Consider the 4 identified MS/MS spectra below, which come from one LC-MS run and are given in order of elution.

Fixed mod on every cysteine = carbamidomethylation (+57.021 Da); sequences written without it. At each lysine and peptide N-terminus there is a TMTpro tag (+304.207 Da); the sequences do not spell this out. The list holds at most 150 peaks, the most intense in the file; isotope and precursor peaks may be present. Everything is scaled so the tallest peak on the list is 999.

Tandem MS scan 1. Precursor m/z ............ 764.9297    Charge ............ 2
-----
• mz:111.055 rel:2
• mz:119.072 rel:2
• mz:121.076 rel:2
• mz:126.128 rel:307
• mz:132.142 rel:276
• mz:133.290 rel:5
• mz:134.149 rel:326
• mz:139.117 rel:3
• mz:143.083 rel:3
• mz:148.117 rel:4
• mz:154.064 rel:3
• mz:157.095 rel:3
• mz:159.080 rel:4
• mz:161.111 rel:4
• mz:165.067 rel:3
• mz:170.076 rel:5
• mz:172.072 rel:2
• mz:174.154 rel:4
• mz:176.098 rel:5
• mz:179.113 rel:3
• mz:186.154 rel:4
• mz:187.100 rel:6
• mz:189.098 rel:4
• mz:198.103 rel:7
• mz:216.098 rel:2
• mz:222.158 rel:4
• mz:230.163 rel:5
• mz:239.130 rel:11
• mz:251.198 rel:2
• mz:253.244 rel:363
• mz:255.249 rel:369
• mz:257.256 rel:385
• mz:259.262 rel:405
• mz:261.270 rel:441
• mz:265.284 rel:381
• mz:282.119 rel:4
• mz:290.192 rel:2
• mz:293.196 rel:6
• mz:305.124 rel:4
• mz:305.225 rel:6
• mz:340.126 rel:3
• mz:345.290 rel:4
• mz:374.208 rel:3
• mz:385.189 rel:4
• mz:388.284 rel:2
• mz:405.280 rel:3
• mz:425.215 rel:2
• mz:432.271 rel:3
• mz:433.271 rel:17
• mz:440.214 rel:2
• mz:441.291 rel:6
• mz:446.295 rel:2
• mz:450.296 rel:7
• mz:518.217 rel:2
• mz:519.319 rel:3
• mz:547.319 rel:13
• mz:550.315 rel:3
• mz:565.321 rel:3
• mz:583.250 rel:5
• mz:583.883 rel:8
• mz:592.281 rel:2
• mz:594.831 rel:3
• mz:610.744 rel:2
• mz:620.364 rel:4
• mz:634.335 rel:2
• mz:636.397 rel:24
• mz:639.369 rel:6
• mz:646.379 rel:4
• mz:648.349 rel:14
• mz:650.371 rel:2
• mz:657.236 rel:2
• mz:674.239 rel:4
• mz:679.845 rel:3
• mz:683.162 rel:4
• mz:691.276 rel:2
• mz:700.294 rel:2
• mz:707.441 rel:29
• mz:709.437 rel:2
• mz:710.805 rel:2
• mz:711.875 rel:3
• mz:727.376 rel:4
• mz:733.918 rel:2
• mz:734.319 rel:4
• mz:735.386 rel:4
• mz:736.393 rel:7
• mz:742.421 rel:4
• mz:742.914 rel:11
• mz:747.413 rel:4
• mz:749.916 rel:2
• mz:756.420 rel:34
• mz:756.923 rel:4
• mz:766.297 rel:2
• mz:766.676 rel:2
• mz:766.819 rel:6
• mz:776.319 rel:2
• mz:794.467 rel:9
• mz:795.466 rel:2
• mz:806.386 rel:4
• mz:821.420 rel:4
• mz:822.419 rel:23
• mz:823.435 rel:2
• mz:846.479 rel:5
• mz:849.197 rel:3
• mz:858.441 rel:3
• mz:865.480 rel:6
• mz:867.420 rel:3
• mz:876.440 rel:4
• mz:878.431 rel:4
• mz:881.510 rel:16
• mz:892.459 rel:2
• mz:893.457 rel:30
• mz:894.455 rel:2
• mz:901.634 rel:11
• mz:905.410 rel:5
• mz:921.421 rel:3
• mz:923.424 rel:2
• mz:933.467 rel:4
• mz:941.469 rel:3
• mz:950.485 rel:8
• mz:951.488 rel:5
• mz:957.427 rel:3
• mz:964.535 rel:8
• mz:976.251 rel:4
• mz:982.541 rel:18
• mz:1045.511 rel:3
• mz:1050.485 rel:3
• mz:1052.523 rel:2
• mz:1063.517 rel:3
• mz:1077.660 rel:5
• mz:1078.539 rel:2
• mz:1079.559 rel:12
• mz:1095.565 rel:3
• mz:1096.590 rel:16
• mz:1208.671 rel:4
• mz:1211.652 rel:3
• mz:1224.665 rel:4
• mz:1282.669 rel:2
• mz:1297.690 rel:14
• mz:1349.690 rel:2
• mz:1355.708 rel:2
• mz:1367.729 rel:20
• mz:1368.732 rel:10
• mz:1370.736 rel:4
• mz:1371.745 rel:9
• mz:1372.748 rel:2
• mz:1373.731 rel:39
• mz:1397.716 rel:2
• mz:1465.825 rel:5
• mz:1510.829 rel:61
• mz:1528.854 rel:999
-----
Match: QNTSSAGQK (90%)
Mods: only the fixed ones
Chemical formula: C51[13C]14H111N15[15N]4O22
Calculated monoisotopic mass: 1527.8502 Da
Precursor mass error: -3.5 ppm
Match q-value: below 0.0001
Peaks accounted for: 636.397 -> y3 | 707.441 -> y4 | 794.467 -> y5 | 881.510 -> y6 | 982.541 -> y7 | 1096.590 -> y8 | 433.271 -> b1 | 547.319 -> b2 | 648.349 -> b3 | 735.386 -> b4 | 822.419 -> b5 | 893.457 -> b6 | 950.485 -> b7 | 1078.539 -> b8 | 964.535 -> y7-H2O | 1079.559 -> y8-NH3 | 876.440 -> b6-NH3 | 933.467 -> b7-NH3 | 405.280 -> a1 | 519.319 -> a2 | 620.364 -> a3 | 756.420 -> parent-NH3^2+ | 1528.854 -> parent | 126.128 -> tag reporter | 132.142 -> tag reporter | 134.149 -> tag reporter | 756.923 -> parent-NH3^2+ iso1 | 795.466 -> y5 iso1 | 894.455 -> b6 iso1 | 951.488 -> b7 iso1

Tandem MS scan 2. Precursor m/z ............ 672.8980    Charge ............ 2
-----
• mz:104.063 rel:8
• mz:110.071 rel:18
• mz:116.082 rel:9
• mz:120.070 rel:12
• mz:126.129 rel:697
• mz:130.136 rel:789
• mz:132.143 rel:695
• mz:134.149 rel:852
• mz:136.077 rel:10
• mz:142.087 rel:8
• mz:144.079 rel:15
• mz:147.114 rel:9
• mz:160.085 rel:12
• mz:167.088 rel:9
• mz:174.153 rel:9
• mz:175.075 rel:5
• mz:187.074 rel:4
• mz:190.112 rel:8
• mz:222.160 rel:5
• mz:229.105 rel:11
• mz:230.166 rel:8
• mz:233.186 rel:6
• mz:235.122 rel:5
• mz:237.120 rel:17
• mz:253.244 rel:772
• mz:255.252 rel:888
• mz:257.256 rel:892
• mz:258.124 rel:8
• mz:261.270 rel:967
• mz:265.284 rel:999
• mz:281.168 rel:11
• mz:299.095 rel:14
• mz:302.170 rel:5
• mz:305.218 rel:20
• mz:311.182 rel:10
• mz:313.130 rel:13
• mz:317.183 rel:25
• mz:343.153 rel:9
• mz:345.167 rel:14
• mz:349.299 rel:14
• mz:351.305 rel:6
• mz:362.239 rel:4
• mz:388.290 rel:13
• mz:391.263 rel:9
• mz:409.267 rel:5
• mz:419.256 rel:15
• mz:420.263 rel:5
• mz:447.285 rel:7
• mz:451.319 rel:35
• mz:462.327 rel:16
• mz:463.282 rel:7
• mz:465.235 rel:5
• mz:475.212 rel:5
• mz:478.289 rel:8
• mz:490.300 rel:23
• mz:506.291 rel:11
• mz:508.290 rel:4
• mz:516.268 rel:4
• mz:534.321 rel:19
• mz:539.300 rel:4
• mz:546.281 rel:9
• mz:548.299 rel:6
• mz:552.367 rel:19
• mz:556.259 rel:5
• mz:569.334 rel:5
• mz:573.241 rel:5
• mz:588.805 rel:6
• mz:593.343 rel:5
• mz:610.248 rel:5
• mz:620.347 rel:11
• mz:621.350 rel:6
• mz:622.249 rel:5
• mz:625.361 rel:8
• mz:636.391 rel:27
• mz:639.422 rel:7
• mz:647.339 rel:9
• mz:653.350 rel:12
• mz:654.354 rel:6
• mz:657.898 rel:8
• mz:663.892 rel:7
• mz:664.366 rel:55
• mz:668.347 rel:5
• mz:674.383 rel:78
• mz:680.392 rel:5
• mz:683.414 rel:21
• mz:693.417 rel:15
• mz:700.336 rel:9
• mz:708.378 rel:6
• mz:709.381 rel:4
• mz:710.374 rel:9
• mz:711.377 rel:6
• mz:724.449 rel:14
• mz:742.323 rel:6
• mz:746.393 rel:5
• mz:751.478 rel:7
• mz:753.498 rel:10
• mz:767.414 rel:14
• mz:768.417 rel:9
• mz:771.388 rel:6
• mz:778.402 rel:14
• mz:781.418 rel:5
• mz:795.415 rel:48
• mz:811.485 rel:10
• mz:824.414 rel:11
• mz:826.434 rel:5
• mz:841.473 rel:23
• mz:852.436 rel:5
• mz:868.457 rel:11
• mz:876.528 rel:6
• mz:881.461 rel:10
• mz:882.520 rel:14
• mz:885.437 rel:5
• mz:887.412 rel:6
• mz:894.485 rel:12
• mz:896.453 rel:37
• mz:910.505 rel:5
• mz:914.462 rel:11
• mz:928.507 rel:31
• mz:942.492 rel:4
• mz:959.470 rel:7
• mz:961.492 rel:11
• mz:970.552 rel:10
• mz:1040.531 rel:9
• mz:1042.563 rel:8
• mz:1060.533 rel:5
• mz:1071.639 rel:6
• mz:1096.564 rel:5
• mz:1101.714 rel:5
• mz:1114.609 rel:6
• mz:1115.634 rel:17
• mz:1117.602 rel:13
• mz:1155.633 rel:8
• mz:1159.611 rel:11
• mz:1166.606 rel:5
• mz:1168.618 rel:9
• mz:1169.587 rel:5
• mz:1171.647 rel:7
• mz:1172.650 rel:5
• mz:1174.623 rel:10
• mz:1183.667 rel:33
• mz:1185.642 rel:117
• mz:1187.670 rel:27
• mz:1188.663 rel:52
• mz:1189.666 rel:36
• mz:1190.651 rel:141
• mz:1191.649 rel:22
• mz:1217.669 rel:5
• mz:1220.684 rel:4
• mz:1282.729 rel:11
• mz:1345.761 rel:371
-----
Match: ASASSSVK (90%)
Mods: only the fixed ones
Chemical formula: C45[13C]14H103N11[15N]4O19
Calculated monoisotopic mass: 1343.7906 Da
Precursor mass error: -6.8 ppm
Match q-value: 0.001
Peaks accounted for: 451.319 -> y1 | 724.449 -> y4 | 811.485 -> y5 | 882.520 -> y6 | 463.282 -> b2 | 534.321 -> b3 | 708.378 -> b5 | 795.415 -> b6 | 894.485 -> b7 | 680.392 -> a5 | 663.892 -> parent-H2O^2+ | 126.129 -> tag reporter | 130.136 -> tag reporter | 132.143 -> tag reporter | 134.149 -> tag reporter | 709.381 -> b5 iso1

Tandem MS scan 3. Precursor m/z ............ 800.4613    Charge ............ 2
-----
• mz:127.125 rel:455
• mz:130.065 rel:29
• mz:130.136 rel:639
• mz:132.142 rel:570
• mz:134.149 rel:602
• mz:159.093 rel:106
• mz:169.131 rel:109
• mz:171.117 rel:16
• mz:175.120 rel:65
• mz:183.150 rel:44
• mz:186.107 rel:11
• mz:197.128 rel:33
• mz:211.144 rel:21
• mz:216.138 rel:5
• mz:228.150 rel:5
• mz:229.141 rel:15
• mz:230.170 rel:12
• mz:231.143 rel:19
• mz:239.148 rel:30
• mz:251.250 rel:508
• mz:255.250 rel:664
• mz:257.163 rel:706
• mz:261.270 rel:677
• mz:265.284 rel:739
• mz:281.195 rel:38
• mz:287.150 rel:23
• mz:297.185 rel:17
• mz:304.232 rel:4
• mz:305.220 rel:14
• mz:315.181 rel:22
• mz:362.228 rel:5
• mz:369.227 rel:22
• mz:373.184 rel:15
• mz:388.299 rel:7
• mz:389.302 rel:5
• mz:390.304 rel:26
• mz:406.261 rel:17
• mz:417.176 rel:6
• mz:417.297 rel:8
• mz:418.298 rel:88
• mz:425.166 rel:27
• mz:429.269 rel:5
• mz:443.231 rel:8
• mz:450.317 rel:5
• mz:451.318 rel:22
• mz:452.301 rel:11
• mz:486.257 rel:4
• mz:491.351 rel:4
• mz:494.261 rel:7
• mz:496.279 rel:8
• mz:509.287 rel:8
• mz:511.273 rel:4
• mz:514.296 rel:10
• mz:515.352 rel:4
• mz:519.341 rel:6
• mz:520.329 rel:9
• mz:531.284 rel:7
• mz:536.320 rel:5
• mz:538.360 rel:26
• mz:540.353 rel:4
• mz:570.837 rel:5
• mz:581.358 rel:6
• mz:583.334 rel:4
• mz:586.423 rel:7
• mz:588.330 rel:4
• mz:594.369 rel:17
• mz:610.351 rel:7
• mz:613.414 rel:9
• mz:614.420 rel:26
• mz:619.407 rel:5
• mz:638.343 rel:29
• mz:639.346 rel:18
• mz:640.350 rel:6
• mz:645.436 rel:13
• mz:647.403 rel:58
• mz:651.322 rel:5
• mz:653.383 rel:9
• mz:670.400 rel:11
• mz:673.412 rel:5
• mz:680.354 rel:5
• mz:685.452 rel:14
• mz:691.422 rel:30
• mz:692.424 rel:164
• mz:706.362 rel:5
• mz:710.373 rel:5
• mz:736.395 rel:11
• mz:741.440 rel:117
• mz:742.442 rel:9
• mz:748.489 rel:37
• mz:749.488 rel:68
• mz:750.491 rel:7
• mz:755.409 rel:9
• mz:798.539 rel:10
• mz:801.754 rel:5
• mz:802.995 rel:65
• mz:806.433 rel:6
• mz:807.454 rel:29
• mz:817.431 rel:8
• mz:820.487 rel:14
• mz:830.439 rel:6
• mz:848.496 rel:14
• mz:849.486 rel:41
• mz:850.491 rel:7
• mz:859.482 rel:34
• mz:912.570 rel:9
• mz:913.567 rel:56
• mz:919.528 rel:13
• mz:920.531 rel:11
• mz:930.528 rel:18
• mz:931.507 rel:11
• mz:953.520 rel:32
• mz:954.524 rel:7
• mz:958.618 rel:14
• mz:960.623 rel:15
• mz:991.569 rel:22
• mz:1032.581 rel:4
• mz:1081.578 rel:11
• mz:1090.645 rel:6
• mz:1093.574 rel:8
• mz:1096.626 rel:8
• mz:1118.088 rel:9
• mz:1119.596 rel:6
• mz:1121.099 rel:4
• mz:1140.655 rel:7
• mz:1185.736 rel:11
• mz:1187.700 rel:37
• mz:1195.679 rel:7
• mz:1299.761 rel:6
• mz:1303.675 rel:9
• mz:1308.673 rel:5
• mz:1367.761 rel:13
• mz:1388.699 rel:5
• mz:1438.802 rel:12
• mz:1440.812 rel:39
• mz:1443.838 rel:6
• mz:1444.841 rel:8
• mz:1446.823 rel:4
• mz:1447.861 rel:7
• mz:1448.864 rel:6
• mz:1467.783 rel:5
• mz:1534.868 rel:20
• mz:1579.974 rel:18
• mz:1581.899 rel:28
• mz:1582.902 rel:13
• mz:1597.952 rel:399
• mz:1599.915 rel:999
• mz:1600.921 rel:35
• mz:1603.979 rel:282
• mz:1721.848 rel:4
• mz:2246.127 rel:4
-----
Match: TLQPDAPLWVR (99%)
Mods: only the fixed ones
Chemical formula: C68[13C]7H119N17[15N]2O19
Calculated monoisotopic mass: 1598.9105 Da
Precursor mass error: -1.5 ppm
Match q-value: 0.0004
Peaks accounted for: 175.120 -> y1 | 670.400 -> y5 | 741.440 -> y6 | 953.520 -> y8 | 1081.578 -> y9 | 406.261 -> b1 | 519.341 -> b2 | 647.403 -> b3 | 859.482 -> b5 | 930.528 -> b6 | 1140.655 -> b8 | 257.163 -> y2-NH3 | 653.383 -> y5-NH3 | 491.351 -> a2 | 619.407 -> a3 | 1599.915 -> parent | 159.093 -> immonium W | 127.125 -> tag reporter | 130.136 -> tag reporter | 132.142 -> tag reporter | 134.149 -> tag reporter | 742.442 -> y6 iso1 | 954.524 -> y8 iso1 | 1600.921 -> parent iso1

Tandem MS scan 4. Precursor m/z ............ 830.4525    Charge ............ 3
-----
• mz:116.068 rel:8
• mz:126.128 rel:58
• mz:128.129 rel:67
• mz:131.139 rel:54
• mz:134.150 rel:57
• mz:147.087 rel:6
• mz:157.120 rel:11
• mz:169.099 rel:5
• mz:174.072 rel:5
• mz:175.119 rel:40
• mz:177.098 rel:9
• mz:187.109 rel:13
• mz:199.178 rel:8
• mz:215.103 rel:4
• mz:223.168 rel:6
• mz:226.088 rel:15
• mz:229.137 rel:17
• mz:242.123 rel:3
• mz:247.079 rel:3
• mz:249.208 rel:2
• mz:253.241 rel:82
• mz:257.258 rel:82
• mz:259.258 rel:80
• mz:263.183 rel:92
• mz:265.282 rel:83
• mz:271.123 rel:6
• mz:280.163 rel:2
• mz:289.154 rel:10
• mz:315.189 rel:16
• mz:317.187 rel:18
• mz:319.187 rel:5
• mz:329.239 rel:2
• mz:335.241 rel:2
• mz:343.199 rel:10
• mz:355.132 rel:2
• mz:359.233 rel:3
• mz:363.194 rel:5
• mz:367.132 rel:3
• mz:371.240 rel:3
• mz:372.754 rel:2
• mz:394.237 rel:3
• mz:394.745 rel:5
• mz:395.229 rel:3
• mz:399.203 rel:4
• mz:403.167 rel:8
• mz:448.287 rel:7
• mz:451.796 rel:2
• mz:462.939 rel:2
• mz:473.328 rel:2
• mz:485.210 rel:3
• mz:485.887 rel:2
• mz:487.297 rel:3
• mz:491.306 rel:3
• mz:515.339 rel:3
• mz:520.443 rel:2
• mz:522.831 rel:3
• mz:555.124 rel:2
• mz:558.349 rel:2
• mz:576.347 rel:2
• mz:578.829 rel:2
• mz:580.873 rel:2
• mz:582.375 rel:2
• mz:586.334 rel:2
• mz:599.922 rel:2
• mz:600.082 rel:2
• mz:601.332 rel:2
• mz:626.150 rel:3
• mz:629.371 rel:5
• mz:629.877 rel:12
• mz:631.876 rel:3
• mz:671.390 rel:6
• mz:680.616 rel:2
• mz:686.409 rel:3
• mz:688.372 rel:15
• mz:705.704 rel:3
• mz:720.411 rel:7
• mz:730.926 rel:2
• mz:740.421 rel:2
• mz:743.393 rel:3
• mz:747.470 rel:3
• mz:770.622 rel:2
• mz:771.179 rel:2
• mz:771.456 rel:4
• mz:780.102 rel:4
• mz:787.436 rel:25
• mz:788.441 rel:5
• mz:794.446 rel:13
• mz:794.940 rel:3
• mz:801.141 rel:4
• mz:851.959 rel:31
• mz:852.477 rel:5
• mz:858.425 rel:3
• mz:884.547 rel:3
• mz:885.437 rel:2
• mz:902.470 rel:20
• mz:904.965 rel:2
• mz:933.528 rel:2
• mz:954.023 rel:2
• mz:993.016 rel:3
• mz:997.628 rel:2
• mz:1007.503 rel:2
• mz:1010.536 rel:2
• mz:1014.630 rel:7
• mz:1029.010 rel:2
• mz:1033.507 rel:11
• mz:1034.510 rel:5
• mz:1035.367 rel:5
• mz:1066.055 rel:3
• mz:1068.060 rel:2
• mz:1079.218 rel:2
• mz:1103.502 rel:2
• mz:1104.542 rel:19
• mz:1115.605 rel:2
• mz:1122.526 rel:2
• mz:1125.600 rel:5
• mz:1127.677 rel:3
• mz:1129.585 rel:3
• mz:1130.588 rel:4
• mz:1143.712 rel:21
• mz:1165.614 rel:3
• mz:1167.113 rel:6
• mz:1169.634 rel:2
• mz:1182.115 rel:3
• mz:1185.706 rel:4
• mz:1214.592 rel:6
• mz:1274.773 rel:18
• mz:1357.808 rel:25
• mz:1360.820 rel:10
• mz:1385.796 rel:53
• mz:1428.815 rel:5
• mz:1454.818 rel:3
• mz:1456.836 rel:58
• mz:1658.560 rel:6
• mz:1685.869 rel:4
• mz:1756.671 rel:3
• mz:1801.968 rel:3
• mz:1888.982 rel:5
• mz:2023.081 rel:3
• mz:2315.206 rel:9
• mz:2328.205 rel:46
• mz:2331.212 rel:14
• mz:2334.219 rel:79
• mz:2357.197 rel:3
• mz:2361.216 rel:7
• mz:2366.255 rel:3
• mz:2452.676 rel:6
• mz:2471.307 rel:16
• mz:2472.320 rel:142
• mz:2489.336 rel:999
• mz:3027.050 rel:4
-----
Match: IRVDILENQAMDVSNQLAR (90%)
Mods: only the fixed ones
Chemical formula: C99[13C]7H182N30[15N]2O34S
Calculated monoisotopic mass: 2488.3392 Da
Precursor mass error: -1.4 ppm
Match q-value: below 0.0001
Peaks accounted for: 175.119 -> y1 | 359.233 -> y3 | 487.297 -> y4 | 601.332 -> y5 | 688.372 -> y6 | 787.436 -> y7 | 902.470 -> y8 | 1033.507 -> y9 | 1104.542 -> y10 | 394.745 -> b4^2+ | 1143.712 -> b7 | 629.371 -> b8^2+ | 1385.796 -> b9 | 1456.836 -> b10 | 794.446 -> b11^2+ | 851.959 -> b12^2+ | 1801.968 -> b13 | 1888.982 -> b14 | 1066.055 -> b16^2+ | 2315.206 -> b18 | 885.437 -> y8-NH3 | 1214.592 -> y11-H2O | 771.456 -> b4-NH3 | 884.547 -> b5-NH3 | 997.628 -> b6-NH3 | 720.411 -> b10-NH3^2+ | 1685.869 -> b12-NH3 | 993.016 -> b15-H2O^2+ | 1357.808 -> a9 | 2489.336 -> parent | 126.128 -> tag reporter | 128.129 -> tag reporter | 131.139 -> tag reporter | 134.150 -> tag reporter | 788.441 -> y7 iso1 | 1034.510 -> y9 iso1

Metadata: Source species: Cricetulus griseus. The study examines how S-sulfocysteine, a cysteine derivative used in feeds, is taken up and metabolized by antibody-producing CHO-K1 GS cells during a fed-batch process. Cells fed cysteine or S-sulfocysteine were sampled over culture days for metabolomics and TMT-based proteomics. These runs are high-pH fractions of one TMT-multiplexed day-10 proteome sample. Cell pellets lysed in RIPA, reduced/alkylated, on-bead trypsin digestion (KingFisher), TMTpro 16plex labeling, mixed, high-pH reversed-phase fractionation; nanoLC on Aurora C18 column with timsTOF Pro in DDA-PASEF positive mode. Experimental condition: run type: fraction series; strain: CHO-K1 GS; material: cells; extract: tryptic peptides, high pH reversed-phase fraction; fraction: fraction 3. Protease: trypsin. Measurements were performed with timsTOF Pro as the instrument.